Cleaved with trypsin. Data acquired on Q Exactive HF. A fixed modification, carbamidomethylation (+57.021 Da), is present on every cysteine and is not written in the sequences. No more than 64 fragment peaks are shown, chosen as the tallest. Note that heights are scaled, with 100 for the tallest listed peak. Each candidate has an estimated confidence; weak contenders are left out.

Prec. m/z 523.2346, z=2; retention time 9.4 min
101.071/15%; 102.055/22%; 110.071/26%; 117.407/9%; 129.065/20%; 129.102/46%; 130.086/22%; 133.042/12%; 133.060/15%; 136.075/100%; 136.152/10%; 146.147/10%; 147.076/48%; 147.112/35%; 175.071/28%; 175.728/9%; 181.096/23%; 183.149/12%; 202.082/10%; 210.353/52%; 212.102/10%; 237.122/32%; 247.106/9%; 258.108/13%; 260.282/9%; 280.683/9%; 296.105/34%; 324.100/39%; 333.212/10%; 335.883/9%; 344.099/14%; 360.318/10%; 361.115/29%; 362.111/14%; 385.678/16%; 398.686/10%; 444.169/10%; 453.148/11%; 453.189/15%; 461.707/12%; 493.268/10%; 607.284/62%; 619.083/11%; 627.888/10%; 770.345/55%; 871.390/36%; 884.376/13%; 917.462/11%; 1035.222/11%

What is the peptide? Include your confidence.
SSTYCNSVK [0.99]

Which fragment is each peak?
129.10 is y1-H2O, 130.09 is y1-NH3, 133.04 is immonium C(cam), 136.08 is immonium Y, 147.08 is a2, 147.11 is y1, 175.07 is b2, 202.08 is internal NS, 258.11 is b3-H2O, 296.11 is internal YC-CO, 324.10 is internal YC, 333.21 is y3, 344.10 is internal CNS-H2O, 362.11 is internal CNS, 385.68 is y6^2+, 607.28 is y5, 770.35 is y6, 871.39 is y7